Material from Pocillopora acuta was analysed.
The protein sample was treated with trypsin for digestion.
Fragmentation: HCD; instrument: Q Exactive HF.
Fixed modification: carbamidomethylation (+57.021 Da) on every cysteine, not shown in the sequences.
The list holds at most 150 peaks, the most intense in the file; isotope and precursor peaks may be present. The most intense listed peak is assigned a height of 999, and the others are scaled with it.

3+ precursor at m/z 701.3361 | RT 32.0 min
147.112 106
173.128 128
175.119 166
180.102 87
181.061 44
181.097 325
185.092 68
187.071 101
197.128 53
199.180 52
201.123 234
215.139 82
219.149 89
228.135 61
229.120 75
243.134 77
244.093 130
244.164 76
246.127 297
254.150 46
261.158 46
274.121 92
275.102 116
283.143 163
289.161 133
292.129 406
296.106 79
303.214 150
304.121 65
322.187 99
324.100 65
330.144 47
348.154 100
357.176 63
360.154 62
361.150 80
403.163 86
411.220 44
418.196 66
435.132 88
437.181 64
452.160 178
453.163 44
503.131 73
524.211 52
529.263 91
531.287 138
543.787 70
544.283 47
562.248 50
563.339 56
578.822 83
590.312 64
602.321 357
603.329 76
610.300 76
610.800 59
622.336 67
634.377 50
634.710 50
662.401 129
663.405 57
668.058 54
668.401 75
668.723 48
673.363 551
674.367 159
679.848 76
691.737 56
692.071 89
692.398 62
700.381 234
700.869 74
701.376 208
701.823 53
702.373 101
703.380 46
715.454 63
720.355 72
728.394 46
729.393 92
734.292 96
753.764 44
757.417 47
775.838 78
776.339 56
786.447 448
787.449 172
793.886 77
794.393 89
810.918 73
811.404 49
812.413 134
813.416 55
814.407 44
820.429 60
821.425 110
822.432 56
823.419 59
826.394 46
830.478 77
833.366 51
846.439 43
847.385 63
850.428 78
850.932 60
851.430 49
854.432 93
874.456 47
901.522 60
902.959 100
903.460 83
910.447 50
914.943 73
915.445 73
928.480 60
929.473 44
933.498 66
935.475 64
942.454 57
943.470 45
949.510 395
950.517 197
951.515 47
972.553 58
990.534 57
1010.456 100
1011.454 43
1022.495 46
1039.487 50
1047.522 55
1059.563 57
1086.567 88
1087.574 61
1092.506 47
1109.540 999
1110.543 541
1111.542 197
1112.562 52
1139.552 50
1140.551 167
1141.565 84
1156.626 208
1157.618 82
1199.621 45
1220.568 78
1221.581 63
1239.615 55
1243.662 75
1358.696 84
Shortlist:
* CLELFAEVTEDKDNYKK (high, 90%)
PTMs: only the fixed ones | Formula: C92H144N22O32S | Calculated monoisotopic mass: 2101.0038 Da | Explained intensity: 9% | Cleavages seen: 7 of 16 | Precursor neutral mass: 2100.986 Da
Assigned peaks:
- 147.112: y1+
- 246.127: a2+
- 274.121: b2+
- 403.163: b3+
- 610.300: y15+++
- 720.355: y12++
- 793.886: y13++
- 794.393: y13++ iso1
- 850.428: y14++
- 850.932: y14++ iso1
- 851.430: y14++ iso2
- 914.943: y15++
- 915.445: y15++ iso1
- 1140.551: y9+
- 1239.615: y10+